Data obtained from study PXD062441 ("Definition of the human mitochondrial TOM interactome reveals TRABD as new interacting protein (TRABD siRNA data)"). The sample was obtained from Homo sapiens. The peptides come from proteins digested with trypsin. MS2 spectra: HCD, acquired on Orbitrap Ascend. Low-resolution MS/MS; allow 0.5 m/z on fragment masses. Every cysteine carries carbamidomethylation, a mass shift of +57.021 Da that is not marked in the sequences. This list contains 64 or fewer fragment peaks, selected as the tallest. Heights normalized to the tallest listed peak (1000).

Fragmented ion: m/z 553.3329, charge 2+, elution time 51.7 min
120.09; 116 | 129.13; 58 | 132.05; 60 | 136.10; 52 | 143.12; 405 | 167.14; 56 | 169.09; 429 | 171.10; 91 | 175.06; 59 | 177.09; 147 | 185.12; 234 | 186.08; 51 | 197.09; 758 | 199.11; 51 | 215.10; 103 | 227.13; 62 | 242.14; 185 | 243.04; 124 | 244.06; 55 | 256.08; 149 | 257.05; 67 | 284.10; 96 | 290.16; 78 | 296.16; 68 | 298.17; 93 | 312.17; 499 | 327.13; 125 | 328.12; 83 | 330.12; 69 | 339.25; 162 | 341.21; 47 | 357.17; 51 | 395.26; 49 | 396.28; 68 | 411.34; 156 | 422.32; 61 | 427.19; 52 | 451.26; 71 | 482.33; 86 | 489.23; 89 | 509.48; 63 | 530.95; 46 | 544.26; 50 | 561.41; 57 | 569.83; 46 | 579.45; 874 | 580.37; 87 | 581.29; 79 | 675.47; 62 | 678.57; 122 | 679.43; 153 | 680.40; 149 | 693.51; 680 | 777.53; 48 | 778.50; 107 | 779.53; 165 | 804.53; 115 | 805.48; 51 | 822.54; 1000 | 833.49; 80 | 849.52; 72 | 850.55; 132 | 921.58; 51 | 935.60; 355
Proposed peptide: GLIENPALLR[+10.0083] (prob. 99%)
PTMs: a heavy SILAC label on R10
Share of listed intensity explained: 46%
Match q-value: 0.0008
Protein: NADH dehydrogenase [ubiquinone] 1 beta subcomplex subunit 4 (NDUFB4, O95168)
Position in protein: 58-67
Taxon: Homo sapiens
Measured neutral mass: 1104.651 Da
Order taken from the database: G1-L2
Fragment ions: 143.12 -> a2, 167.14 -> y1-H2O, 171.10 -> b2, 185.12 -> y1, 284.10 -> b3, 298.17 -> y2, 395.26 -> b4-H2O, 411.34 -> y3, 482.33 -> y4, 561.41 -> y5-H2O, 579.45 -> y5, 580.37 -> y5 M+1, 675.47 -> y6-H2O, 693.51 -> y6, 804.53 -> y7-H2O, 822.54 -> y7, 921.58 -> b9, 935.60 -> y8